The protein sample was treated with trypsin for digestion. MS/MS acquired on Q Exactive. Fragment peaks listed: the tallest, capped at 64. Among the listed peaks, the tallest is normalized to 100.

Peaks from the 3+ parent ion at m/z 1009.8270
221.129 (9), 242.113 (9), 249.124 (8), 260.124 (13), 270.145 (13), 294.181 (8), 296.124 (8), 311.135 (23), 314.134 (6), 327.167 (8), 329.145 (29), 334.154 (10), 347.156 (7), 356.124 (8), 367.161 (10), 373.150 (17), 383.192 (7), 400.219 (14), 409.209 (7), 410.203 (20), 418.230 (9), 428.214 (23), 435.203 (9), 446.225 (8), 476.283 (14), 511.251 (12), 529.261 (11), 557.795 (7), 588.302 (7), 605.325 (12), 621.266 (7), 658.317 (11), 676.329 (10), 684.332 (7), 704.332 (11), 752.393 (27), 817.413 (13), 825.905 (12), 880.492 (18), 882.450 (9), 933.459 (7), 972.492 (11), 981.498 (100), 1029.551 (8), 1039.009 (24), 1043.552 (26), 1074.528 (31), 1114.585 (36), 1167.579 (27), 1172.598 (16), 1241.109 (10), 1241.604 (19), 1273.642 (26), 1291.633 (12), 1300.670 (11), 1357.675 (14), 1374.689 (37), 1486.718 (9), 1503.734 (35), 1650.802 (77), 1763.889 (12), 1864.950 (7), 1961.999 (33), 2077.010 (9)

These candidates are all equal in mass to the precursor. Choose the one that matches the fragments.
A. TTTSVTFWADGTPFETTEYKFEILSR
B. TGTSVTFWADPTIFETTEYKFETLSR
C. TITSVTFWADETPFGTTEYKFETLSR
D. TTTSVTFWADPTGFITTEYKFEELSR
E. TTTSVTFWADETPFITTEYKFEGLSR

Choice B, TGTSVTFWADPTIFETTEYKFETLSR.

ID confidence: near certain, 99%
Peak identities: 476.28 -> y4 | 605.33 -> y5 | 752.39 -> y6 | 880.49 -> y7 | 1043.55 -> y8 | 1172.60 -> y9 | 1273.64 -> y10 | 1374.69 -> y11 | 1503.73 -> y12 | 1650.80 -> y13 | 825.91 -> y13^2+ | 1763.89 -> y14 | 882.45 -> y14^2+ | 1864.95 -> y15 | 1962.00 -> y16 | 981.50 -> y16^2+ | 2077.01 -> y17 | 1039.01 -> y17^2+ | 1074.53 -> y18^2+ | 1167.58 -> y19^2+ | 1241.11 -> y20^2+ | 1291.63 -> y21^2+ | 260.12 -> b3 | 347.16 -> b4 | 446.23 -> b5 | 588.30 -> y5-NH3 | 1357.68 -> y11-NH3 | 1486.72 -> y12-NH3 | 972.49 -> y16-H2O^2+ | 242.11 -> b3-H2O | 329.15 -> b4-H2O | 428.21 -> b5-H2O | 529.26 -> b6-H2O | 676.33 -> b7-H2O | 418.23 -> a5 | 221.13 -> int(TF-CO) | 249.12 -> int(TF) | 296.12 -> int(DPT-H2O) | 314.13 -> int(DPT) | 334.15 -> int(FW) | 373.15 -> int(WAD) | 435.20 -> int(TFW) | 1241.60 -> y20^2+ M+1